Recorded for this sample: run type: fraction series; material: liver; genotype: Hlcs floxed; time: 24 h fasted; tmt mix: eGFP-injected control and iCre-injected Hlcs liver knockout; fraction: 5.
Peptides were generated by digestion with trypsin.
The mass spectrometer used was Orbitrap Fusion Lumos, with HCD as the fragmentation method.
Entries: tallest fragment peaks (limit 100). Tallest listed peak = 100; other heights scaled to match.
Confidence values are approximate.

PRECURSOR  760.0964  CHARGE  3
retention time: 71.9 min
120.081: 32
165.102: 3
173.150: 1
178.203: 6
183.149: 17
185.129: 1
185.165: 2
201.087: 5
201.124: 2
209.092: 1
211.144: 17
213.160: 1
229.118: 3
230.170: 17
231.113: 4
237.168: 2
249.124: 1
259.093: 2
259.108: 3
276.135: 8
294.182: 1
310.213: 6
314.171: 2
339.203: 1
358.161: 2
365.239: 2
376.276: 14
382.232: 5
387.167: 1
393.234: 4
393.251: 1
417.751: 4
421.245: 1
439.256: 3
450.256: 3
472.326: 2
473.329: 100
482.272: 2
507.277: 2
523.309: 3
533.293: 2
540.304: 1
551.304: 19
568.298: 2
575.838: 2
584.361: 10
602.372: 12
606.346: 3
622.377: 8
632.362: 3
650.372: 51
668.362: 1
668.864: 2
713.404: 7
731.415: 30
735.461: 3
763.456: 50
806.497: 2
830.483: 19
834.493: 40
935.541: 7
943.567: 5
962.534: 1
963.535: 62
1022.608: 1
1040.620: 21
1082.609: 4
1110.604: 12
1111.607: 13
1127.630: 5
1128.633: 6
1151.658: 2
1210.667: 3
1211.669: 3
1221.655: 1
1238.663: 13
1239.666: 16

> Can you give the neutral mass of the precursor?
With 1.00728 as the proton mass, (m/z − 1.00728) × 3 = 2277.267 Da.

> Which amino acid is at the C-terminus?
Lysine (K).

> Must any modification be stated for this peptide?
Yes. Present: a TMT 6/10/11-plex tag on the N-terminus and a TMT 6/10/11-plex tag on K16.

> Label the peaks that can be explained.
y1 (376.276); y2 (473.329); y2^2+ (237.168); y3 (602.372); y4 (731.415); y5 (830.483); y6 (943.567); y7 (1040.620); b1 (393.234); b2 (450.256); b3 (551.304); b4 (650.372); b5 (763.456); b6 (834.493); b7 (963.535); b8 (1110.604); b9 (1238.663); y3-18 (584.361); y4-18 (713.404); y7-18 (1022.608); y8-17 (1151.658); y8-18^2+ (575.838); b3-18 (533.293); b4-18 (632.362); a1 (365.239); a3 (523.309); a4 (622.377); a5 (735.461); a6 (806.497); a7 (935.541); a8 (1082.609); a9 (1210.667); internal-PL-28 (183.149); internal-LA (185.129); internal-VL-28 (185.165); internal-AE (201.087); internal-TV (201.124); internal-PL (211.144); internal-VL (213.160); internal-VE (229.118); internal-EE (259.093); internal-FQ (276.135); internal-PLV (310.213); internal-LAE (314.171); internal-QPL (339.203); internal-VEE (358.161); internal-PLVE (439.256); internal-PLVEE (568.298); imm F (120.081); tag ion (230.170); b8 M+1 (1111.607); a9 M+1 (1211.669); b9 M+1 (1239.666)

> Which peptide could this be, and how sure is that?
[+229.1629]-YGTVLAEFQPLVEEPK[+229.1629]
Confidence in the match: 0.99

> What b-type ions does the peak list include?
b1, b2, b3, b4, b5, b6, b7, b8 and b9.

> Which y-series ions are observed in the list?
y1, y2, y3, y4, y5, y6 and y7.